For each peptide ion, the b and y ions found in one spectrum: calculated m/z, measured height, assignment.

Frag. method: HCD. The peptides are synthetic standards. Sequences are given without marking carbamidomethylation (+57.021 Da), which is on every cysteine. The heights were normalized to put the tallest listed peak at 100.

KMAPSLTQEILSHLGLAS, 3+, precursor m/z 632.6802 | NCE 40
106.050	100	y_1
177.087	62	y_2
260.143	12	b_2
331.180	64	b_3
347.193	4	y_4
365.202	14	b_7^2+
399.229	18	y_8^2+
428.233	4	b_4
429.231	3	b_8^2+
460.277	8	y_5
493.752	13	b_9^2+
515.265	48	b_5
550.294	7	b_10^2+
597.336	23	y_6
628.349	78	b_6
684.367	27	y_7
718.882	18	b_13^2+
729.396	25	b_7
775.424	7	b_14^2+
797.452	28	y_8
803.935	37	b_15^2+
857.455	28	b_8
860.477	3	b_16^2+
910.536	13	y_9
986.498	44	b_9
1039.578	6	y_10
1099.582	15	b_10
1212.666	6	b_11
1299.698	15	b_12

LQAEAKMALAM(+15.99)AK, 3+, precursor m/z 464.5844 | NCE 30
147.113	12	y_1
218.150	10	y_2
242.150	42	b_2
313.187	3	b_3
365.185	11	y_3
436.222	26	y_4
440.243	17	y_8^2+
442.230	3	b_4
475.762	24	y_9^2+
540.283	8	y_10^2+
549.307	26	y_5
575.802	100	y_11^2+
620.344	44	y_6
639.831	24	y_12^2+
751.384	61	y_7
879.479	10	y_8
950.516	10	y_9
1079.559	2	y_10

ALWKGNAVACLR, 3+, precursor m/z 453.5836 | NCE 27
175.119	5	y_1
185.128	12	b_2
260.139	4	y_4^2+
288.203	4	y_2
309.673	2	y_5^2+
335.687	1	b_6^2+
371.208	10	b_3
448.234	19	y_3
494.771	14	y_9^2+
519.271	100	y_4
587.811	38	y_10^2+
618.339	11	y_5
644.353	3	y_11^2+
670.367	6	b_6
689.376	3	y_6
741.404	29	b_7
803.419	2	y_7
840.473	1	b_8
860.441	19	y_8
988.536	1	y_9

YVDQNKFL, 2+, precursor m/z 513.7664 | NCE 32
132.102	27	y_1
263.139	55	b_2
279.170	17	y_2
378.166	13	b_3
407.265	28	y_3
506.225	4	b_4
521.308	25	y_4
620.267	8	b_5
649.367	15	y_5
748.362	13	b_6
764.394	100	y_6
863.462	25	y_7
895.431	12	b_7